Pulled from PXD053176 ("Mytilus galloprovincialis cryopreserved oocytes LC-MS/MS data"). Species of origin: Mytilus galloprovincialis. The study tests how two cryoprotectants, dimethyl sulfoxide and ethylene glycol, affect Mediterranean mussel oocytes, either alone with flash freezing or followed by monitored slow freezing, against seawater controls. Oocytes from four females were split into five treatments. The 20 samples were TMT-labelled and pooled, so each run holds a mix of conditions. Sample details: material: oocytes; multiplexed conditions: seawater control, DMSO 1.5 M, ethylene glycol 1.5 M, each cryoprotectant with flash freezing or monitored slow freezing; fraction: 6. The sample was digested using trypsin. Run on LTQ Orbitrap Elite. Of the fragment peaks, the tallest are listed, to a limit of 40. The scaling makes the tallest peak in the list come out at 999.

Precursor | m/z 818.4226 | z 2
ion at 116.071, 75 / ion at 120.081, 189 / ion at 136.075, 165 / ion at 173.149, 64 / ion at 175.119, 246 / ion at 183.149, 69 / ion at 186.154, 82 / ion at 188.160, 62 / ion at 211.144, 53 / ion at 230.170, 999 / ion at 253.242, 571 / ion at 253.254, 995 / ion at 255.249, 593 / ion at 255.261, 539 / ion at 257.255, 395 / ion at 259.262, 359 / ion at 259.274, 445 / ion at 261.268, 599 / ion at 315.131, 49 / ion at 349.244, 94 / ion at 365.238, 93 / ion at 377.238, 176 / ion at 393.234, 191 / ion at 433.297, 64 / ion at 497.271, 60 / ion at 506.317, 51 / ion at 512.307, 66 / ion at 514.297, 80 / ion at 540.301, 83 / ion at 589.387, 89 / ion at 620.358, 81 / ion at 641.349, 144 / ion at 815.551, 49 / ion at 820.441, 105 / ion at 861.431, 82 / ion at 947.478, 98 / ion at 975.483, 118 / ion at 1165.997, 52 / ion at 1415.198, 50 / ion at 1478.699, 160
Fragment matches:
y1	175.12
y4	514.30
b1	377.24
b2	540.30
b3	641.35
b5	861.43
b6	975.48
y4-NH3	497.27
a1	349.24
a2	512.31
a6	947.48
imm F	120.08
imm Y	136.08
whole tag	230.17
Best match: [TMT6plex]-FYTYGNFPLER
Certainty: 0.99
PTMs: a TMT 6/10/11-plex tag on the N-terminus
Formula: C76[13C]4H111N16[15N]O20
Calculated mass: 1634.8296 Da
Mass error: +0.6 ppm
Explained intensity: 30%
Bond coverage: 7 of 10
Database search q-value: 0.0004
Protein: Presequence protease, mitochondrial (MGAL_10B043687, A0A8B6HQP2)
Residues the ladder does not order: Y4-G5, P8-E10
Looks chimeric with: [TMT6plex]-YINAELLGVGK[TMT6plex] [z=2] - y2 433.30, b2 506.32, y4 589.39, b3 620.36, y6 815.55, b5 820.44